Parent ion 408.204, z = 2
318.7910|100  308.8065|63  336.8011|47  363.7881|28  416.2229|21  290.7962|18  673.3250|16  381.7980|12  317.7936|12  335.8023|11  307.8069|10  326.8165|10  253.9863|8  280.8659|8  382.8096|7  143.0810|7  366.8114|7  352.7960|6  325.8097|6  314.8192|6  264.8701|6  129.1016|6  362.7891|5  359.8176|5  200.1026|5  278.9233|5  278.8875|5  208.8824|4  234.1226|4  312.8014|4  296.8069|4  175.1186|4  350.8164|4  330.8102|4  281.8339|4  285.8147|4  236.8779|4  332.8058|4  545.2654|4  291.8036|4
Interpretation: AAGAEPGSR
Posterior probability: 90%
Modified residues: none; Chemical formula: C32H54N12O13; Monoisotopic mass: 814.3933 Da; Bond coverage: 5 of 8; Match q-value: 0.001; Order not shown by the fragments: P6-S8
Annotation: 143.0810: b2, 175.1186: y1, 200.1026: b3, 416.2229: y4, 545.2654: y5, 673.3250: y7

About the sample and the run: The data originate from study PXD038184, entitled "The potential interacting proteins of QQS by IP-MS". Taxon: Arabidopsis thaliana. Sample conditions: material: anthers; time: flower stage 12-15; extract: immunoprecipitate. Cleaved with trypsin. Mass spectrometer LTQ, fragmentation HCD.